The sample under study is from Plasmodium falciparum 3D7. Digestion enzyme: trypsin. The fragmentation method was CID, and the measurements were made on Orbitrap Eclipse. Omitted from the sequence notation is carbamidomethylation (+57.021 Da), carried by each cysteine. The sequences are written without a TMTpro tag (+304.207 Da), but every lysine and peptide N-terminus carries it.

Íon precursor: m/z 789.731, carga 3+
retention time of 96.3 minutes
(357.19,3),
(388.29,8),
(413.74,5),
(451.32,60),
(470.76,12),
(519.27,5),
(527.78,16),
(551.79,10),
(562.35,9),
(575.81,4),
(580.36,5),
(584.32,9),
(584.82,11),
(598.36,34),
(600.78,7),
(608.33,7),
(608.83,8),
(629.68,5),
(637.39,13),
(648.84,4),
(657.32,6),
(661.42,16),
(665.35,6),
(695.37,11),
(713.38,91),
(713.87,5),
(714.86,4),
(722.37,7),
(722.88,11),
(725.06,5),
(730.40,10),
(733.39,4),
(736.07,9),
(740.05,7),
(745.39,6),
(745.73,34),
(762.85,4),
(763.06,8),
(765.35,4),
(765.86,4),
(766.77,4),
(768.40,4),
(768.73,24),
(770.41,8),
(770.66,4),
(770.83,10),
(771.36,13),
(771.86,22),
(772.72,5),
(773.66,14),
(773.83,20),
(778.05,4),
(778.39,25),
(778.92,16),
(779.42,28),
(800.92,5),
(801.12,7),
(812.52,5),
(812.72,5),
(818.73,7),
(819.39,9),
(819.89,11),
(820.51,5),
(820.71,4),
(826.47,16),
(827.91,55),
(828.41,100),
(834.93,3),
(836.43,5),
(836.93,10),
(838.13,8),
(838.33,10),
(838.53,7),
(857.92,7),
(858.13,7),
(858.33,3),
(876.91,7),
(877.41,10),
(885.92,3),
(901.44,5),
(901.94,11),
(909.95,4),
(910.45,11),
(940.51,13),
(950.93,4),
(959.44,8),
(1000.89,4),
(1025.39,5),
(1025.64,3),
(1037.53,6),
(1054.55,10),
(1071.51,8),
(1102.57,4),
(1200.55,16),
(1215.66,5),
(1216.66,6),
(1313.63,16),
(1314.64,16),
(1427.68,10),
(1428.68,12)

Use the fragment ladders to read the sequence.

For the precursor at m/z 789.731 in charge state 3+, the neutral mass is 2366.171 Da.

y ladder from the C-terminus, baseline water + proton = 19.018:
y1 451.32: +432.30 = K(+304.21)
y2 598.36: +147.04 = M(+15.99)
y3 713.38: +115.02 = D
y4 826.47: +113.09 = L/I
y5 940.51: +114.04 = N
y6 1054.55: +114.04 = N
Remainder from the last y ion to MH+: 1312.63 = residues not identified by this step

b ladder from the N-terminus, baseline proton = 1.007:
b ion 562.35: +561.34 = maybe A + W, or R + T, after taking off the terminal +304.21; order not shown
b ion 661.42: +99.07 = V
b ion 1071.51: +410.09 = residues not identified by this step
b ion 1200.55: +129.04 = E
b ion 1313.63: +113.08 = L/I
b ion 1427.68: +114.05 = N

Partial sequence: {561.34}V{410.09}ELNNLDM[+15.9949]K. Leu and Ile weigh the same, so both are written L.

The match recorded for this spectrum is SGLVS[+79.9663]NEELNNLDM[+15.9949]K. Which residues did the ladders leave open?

The gap of 561.34 is [+304.2071]-SGL, calculated 561.345.
The gap of 410.09 is S[+79.9663]NE, calculated 410.084.
The whole peptide comes to 2366.169 Da, against 2366.171 measured.

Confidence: near certain
Peak assignments: 451.32 -> y1, 598.36 -> y2, 713.38 -> y3, 357.19 -> y3 2+, 826.47 -> y4, 413.74 -> y4 2+, 940.51 -> y5, 470.76 -> y5 2+, 1054.55 -> y6, 527.78 -> y6 2+, 584.32 -> y7 2+, 648.84 -> y8 2+, 562.35 -> b3, 661.42 -> b4, 1071.51 -> b7, 1200.55 -> b8, 1313.63 -> b9, 1427.68 -> b10, 695.37 -> y3-H2O, 1037.53 -> y6-NH3, 519.27 -> y6-NH3 2+, 575.81 -> y7-NH3 2+, 1102.57 -> b8-H3PO4, 1215.66 -> b9-H3PO4, 768.40 -> precursor-CH4SO 3+, 584.82 -> y7 2+ isotope, 1216.66 -> b9-H3PO4 isotope, 1314.64 -> b9 isotope, 1428.68 -> b10 isotope